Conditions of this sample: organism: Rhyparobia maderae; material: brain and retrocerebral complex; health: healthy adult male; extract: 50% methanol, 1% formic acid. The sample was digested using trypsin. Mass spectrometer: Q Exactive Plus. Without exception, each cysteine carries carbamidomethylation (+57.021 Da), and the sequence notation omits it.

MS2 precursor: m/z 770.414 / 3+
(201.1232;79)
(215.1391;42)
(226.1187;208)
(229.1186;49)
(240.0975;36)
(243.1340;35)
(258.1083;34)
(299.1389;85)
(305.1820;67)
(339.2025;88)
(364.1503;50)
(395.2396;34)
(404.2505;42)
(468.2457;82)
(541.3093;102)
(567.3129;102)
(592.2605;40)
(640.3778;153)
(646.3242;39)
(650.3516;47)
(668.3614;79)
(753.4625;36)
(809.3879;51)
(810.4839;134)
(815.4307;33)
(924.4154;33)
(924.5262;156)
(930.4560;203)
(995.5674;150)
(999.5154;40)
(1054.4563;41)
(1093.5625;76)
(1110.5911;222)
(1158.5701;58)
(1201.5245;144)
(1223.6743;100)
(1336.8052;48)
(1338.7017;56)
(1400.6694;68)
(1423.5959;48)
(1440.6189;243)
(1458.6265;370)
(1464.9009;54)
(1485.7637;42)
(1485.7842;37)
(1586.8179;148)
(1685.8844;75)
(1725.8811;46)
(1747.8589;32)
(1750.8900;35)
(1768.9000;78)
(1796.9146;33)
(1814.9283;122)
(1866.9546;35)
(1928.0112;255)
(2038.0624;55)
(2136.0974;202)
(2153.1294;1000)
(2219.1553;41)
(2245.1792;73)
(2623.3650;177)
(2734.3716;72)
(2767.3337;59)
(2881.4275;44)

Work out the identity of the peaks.
305.1820 [y3 +SAK]; 404.2505 [y4 +V]; 541.3093 [y5 +H]; 640.3778 [y6 +V]; 753.4625 [y7 +I]; 810.4839 [y8 +G]; 924.5262 [y9 +N]; 995.5674 [y10 +A]; 1110.5911 [y11 +D]; 1223.6743 [y12 +I]; 1338.7017 [y13 +D]; 1485.7637 [y14 +F]; 1586.8179 [y15 +T]; 1685.8844 [y16 +V]; 1814.9283 [y17 +E]; 1928.0112 [y18 +I]; 2153.1294 [y20 +PQ]; 1768.9000 [b17]; 201.1232 [y2-NH3]; 1093.5625 [y11-NH3]; 1796.9146 [y17-H2O]; 2038.0624 [y19-H2O]; 2136.0974 [y20-NH3]; 1750.8900 [b17-H2O]; 215.1391 [int. IE-CO]; 226.1187 [int. PQ]; 229.1186 [int. EV]; 243.1340 [int. IE]; 339.2025 [int. PQI]; 364.1503 [int. TFD]; 468.2457 [int. PQIE]; 567.3129 [int. PQIEV]; 668.3614 [int. PQIEVT]

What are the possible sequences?
GVPQIEVTFDIDANGIVHVSAK
Reliability: 99%

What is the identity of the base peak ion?
Ion y20 is the peak at m/z 2153.1294: the last 20 residues (PQIEVTFDIDANGIVHVSAK), charge 1+.